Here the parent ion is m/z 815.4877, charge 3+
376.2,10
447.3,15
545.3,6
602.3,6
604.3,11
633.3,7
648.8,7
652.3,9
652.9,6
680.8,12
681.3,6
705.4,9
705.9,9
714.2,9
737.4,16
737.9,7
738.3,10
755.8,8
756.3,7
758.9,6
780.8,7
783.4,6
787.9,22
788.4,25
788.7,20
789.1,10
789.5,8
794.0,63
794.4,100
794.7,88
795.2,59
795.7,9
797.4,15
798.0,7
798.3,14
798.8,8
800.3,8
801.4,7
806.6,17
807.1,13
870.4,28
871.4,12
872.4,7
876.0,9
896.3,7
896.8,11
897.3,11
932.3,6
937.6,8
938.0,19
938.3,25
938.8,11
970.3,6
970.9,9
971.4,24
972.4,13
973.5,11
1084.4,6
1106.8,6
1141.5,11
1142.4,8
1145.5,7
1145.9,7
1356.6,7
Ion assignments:
870.4: y7
971.4: y8 +T
1084.4: y9 +I
1141.5: y10 +G
1356.6: y13 +GGT
714.2: y14++ +A
1145.5: b7
652.3: b9++ +GT
680.8: b10++ +G
737.4: b11++ +I
788.4: b12++ +T
756.3: y6-NH3
705.4: y14-H2O++
871.4: y7 iso1
972.4: y8 iso1
1142.4: y10 iso1
Sequences that fit:
  [TMT6plex]-K[TMT6plex]LGM[Oxidation]IAGGTGITPMLQLIR (0.90)
PTMs: a TMT 6/10/11-plex tag on the N-terminus, a TMT 6/10/11-plex tag on K1 and oxidation on M4
Elemental formula: C103[13C]8H196N26[15N]2O28S2
Monoisotopic mass: 2443.4424 Da
Matched intensity: 21%
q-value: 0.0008
Source protein: NADH-cytochrome b5 reductase 1 (CYB5R1, Q9UHQ9)
Residues: 178-196
Observed mass: 2443.441 Da
Stretches of unproven order: K1-I5, G8-T9, P13-R19

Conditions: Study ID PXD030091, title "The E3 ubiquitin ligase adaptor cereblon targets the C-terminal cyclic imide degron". Species in the dataset: Homo sapiens and Bos taurus. The study maps C-terminal cyclic imide post-translational modifications in proteins and tests whether the E3 ligase adaptor cereblon recognises them as degrons. Proteomes of tissues (red blood cells, bovine lens) and human cell lines were profiled by TMT-labelled quantitative proteomics to see how cereblon regulates these modifications globally. Protein cleavage by trypsin. The peptide ions were fragmented by CID; the mass spectrometer was Orbitrap Fusion Lumos. The fragment scans are low resolution (about ±0.5 m/z).